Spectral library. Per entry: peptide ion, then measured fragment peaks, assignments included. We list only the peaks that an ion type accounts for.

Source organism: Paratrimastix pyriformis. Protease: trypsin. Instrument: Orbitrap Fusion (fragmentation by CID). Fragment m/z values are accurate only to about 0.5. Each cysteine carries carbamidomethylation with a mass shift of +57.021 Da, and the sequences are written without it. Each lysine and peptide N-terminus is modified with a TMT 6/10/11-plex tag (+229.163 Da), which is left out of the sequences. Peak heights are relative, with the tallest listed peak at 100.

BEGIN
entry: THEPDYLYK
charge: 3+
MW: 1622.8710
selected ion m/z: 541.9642
| mass | RA | annotation |
| ----- | ----- | ----- |
| 299.3 | 3 | b3²⁺ |
| 347.9 | 3 | b4²⁺ |
| 376.3 | 30 | y1 |
| 377.2 | 3 | y1 13C |
| 396.3 | 3 | b5-H2O²⁺ |
| 405.3 | 34 | b5²⁺ |
| 468.4 | 8 | b2 |
| 486.8 | 100 | b6²⁺ |
| 514.5 | 27 | y6²⁺ |
| 534.4 | 4 | b7-H2O²⁺ |
| 536.0 | 11 | p-H2O³⁺ |
| 539.3 | 4 | y2 |
| 597.4 | 24 | b3 |
| 598.4 | 2 | b3 13C |
| 624.8 | 9 | b8²⁺ |
| 652.4 | 20 | y3 |
| 653.5 | 2 | y3 13C |
| 809.4 | 3 | b5 |
| 815.6 | 9 | y4 |
| 972.4 | 3 | b6 |
| 1085.6 | 1 | b7 |
END
Confidence in the match: 0.99

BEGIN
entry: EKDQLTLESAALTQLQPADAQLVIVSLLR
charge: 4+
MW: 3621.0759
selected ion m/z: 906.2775
| mass | RA | annotation |
| ----- | ----- | ----- |
| 488.4 | 29 | y4 |
| 587.3 | 40 | y5 or b6²⁺ |
| 644.1 | 14 | b7²⁺ |
| 698.2 | 66 | y13²⁺ |
| 700.5 | 100 | y6 |
| 708.4 | 24 | b8²⁺ |
| 787.6 | 21 | b10²⁺ |
| 799.4 | 15 | y7 |
| 823.0 | 51 | b11²⁺ |
| 879.6 | 64 | b12²⁺ |
| 912.8 | 12 | y8 |
| 930.3 | 34 | b13²⁺ |
| 994.3 | 41 | b14²⁺ |
| 1050.6 | 31 | b15²⁺ |
| 1114.7 | 66 | b16²⁺ |
| 1395.0 | 78 | y13 |
| 1396.0 | 71 | y13 13C |
END
Confidence in the match: 0.99

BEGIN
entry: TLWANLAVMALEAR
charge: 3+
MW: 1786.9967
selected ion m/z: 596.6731
| mass | RA | annotation |
| ----- | ----- | ----- |
| 246.3 | 14 | y2 |
| 375.3 | 31 | y3 |
| 376.2 | 7 | y3 13C |
| 395.4 | 8 | y7²⁺ |
| 408.3 | 9 | b5²⁺ |
| 465.0 | 59 | b6²⁺ |
| 488.3 | 35 | y4 |
| 489.3 | 8 | y4 13C |
| 500.5 | 100 | b7²⁺ |
| 549.8 | 55 | b8²⁺ |
| 559.4 | 33 | y5 |
| 560.4 | 11 | y5 13C |
| 615.3 | 20 | b9²⁺ |
| 651.1 | 79 | b10²⁺ |
| 690.4 | 47 | y6 |
| 691.4 | 14 | y6 13C |
| 707.8 | 30 | b11²⁺ |
| 771.8 | 10 | b12²⁺ |
| 789.4 | 29 | y7 |
| 790.5 | 9 | y7 13C |
| 807.6 | 7 | b13²⁺ |
| 815.5 | 20 | b5 |
| 816.5 | 10 | b5 13C |
| 860.4 | 12 | y8 |
| 861.4 | 7 | y8 13C |
| 928.6 | 4 | b6 |
| 999.7 | 5 | b7 |
| 1000.5 | 4 | b7 13C |
END
Confidence in the match: 0.99

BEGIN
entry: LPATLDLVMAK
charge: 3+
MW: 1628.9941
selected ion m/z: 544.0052
| mass | RA | annotation |
| ----- | ----- | ----- |
| 289.8 | 3 | y3²⁺ |
| 339.2 | 5 | y4²⁺ |
| 376.3 | 43 | y1 |
| 377.2 | 5 | y1 13C |
| 420.8 | 5 | b6²⁺ |
| 429.3 | 2 | y2-H2O |
| 447.3 | 34 | y2 |
| 448.5 | 2 | y2 13C |
| 477.3 | 22 | b7²⁺ |
| 526.8 | 100 | b8²⁺ |
| 578.3 | 43 | y3 |
| 579.3 | 4 | y3 13C |
| 592.4 | 41 | b9²⁺ |
| 618.9 | 7 | b10-H2O²⁺ |
| 627.9 | 66 | b10²⁺ |
| 677.3 | 6 | y4 |
| 840.7 | 7 | b6 |
| 953.6 | 7 | b7 |
| 1052.7 | 2 | b8 |
END
Confidence in the match: 0.99

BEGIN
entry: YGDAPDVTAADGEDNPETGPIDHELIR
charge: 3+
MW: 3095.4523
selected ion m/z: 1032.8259
| mass | RA | annotation |
| ----- | ----- | ----- |
| 401.3 | 13 | y3 |
| 525.1 | 18 | b8²⁺ or y9²⁺ |
| 530.3 | 14 | y4 |
| 565.3 | 100 | b3 |
| 566.4 | 30 | b3 13C |
| 575.9 | 37 | y10²⁺ |
| 636.3 | 48 | b4 |
| 637.3 | 12 | b4 13C |
| 667.4 | 74 | y5 |
| 668.4 | 16 | y5 13C |
| 689.1 | 98 | y12²⁺ |
| 737.1 | 20 | y13-H2O²⁺ |
| 746.0 | 93 | y13²⁺ |
| 782.5 | 43 | y6 |
| 803.7 | 20 | y14²⁺ |
| 848.4 | 64 | b6 |
| 849.4 | 17 | b6 13C |
| 896.3 | 46 | y16²⁺ or y26-H2O³⁺ |
| 947.5 | 40 | b7 |
| 948.4 | 15 | b7 13C |
| 989.6 | 11 | y18²⁺ |
| 992.6 | 57 | y8 |
| 993.6 | 29 | y8 13C |
| 1048.5 | 19 | b8 |
| 1049.7 | 88 | y9 |
| 1050.8 | 47 | y9 13C |
| 1119.7 | 44 | b9 |
| 1120.7 | 16 | b9 13C |
| 1125.4 | 31 | y21²⁺ |
| 1150.8 | 65 | y10 |
| 1151.8 | 23 | y10 13C |
| 1190.7 | 40 | b10 |
| 1191.7 | 24 | b10 13C |
| 1266.7 | 20 | y24²⁺ |
| 1279.8 | 15 | y11 |
| 1284.4 | 11 | b23²⁺ |
| 1305.8 | 89 | b11 |
| 1306.7 | 57 | b11 13C |
| 1376.9 | 73 | y12 |
| 1377.9 | 48 | y12 13C |
| 1461.8 | 20 | b26²⁺ |
| 1490.9 | 19 | y13 |
| 1491.8 | 34 | b13 |
| 1492.9 | 13 | b13 13C |
| 1606.9 | 64 | b14 |
| 1607.9 | 34 | b14 13C |
| 1720.8 | 48 | b15 |
| 1721.9 | 40 | b15 13C |
| 1791.9 | 11 | y16 |
END
Confidence in the match: 0.99